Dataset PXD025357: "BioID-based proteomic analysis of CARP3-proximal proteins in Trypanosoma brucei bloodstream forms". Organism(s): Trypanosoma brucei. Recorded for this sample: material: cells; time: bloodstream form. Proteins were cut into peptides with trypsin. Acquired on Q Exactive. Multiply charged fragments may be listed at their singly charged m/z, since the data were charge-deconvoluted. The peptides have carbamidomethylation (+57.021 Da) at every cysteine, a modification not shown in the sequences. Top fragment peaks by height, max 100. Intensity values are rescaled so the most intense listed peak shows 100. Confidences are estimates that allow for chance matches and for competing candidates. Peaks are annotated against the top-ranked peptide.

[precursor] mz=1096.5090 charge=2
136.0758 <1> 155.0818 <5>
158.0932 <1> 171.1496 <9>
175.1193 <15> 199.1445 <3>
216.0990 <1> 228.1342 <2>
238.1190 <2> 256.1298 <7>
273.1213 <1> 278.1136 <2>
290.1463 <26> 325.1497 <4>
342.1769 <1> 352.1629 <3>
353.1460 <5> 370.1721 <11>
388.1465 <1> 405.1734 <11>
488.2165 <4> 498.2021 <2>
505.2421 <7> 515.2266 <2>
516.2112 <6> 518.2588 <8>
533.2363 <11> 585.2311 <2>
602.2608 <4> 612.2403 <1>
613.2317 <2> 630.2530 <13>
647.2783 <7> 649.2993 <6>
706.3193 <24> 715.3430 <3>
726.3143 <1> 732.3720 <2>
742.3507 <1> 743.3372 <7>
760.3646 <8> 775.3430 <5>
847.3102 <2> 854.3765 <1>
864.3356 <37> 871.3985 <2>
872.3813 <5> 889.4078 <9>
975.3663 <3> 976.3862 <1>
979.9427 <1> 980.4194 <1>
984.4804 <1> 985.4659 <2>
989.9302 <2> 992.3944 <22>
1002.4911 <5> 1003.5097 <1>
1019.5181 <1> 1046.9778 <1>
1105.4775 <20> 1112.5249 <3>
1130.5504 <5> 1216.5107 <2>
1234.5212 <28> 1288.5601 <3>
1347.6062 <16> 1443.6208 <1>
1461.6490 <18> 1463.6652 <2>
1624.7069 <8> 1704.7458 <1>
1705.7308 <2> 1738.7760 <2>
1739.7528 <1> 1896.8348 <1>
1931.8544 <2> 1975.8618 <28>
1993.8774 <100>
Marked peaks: -
Peptide: none found
Observed mass: 2191.003 Da